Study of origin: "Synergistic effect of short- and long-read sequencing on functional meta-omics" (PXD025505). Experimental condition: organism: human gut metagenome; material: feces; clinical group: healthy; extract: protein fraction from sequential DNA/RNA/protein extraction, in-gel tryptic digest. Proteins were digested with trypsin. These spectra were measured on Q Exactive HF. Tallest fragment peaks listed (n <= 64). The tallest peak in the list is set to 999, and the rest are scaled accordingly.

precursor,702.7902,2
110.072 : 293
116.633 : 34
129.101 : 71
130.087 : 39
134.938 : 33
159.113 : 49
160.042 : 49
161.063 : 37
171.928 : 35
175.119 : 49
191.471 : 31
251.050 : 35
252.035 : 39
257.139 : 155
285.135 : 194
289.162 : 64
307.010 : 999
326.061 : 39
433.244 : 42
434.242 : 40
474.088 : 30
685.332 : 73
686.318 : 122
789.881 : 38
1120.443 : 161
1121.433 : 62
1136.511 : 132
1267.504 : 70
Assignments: [(110.072, "immonium H"), (175.119, "y1"), (257.139, "a2"), (285.135, "b2"), (289.162, "y2"), (1120.443, "y9"), (1267.504, "y10")]
Top hit: HFAC[Carbamidomethyl]NNQEDNR
How sure: 0.90
Other contenders: nothing close
Elemental formula: C55H81N21O21S
Precursor error: +1.6 ppm
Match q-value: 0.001
Neutral mass: 1403.566 Da
Residues whose order the peaks leave open: A3-D9